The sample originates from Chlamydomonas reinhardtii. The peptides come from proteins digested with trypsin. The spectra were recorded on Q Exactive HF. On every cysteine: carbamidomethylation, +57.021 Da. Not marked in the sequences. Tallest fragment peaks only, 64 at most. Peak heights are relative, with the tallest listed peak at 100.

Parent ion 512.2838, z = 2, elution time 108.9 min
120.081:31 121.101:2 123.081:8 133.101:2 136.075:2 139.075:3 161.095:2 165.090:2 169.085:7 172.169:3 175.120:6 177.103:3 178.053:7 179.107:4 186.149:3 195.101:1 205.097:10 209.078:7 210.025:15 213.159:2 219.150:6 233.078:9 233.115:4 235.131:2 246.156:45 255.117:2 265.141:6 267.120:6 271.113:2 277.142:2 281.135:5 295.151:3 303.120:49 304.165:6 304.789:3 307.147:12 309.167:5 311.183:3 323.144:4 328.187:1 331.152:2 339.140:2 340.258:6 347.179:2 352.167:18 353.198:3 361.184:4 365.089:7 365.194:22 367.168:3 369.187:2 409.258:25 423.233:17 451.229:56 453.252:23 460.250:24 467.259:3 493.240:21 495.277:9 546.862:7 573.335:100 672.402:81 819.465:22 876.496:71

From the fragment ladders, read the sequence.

Precursor m/z 512.2838 at 2+ works out to 1022.553 Da neutral mass.

We read the y series from the C-terminus, starting from water plus a proton (19.018):
y1 175.120: +156.102 = R
y2 246.156: +71.036 = A
y3 361.184: +115.028 = D
y4 460.250: +99.066 = V
y5 573.335: +113.085 = L/I
y6 672.402: +99.067 = V
y7 819.465: +147.063 = F
y8 876.496: +57.031 = G
From the final y ion to the full peptide (MH+): 147.06 = F

b ladder, starting at 1.007 for a proton, read from the N-terminus:
b2 205.097: +204.090 = a gap consistent with F + G
b3 352.167: +147.070 = F
b4 451.229: +99.062 = V

Match = FGFVLVDAR, mass (calc.) = 1022.555 Da. The mass differences alone cannot distinguish L from I.

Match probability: 0.99
Peak assignments:
immonium F 120.08
y1 175.12
a2 177.10
b2 205.10
internal VL 213.16
y2 246.16
internal GFV 304.17
y6-NH3²⁺ 328.19
b3 352.17
y3 361.18
b4 451.23
y4 460.25
y5 573.34
y6 672.40
y7 819.47
y8 876.50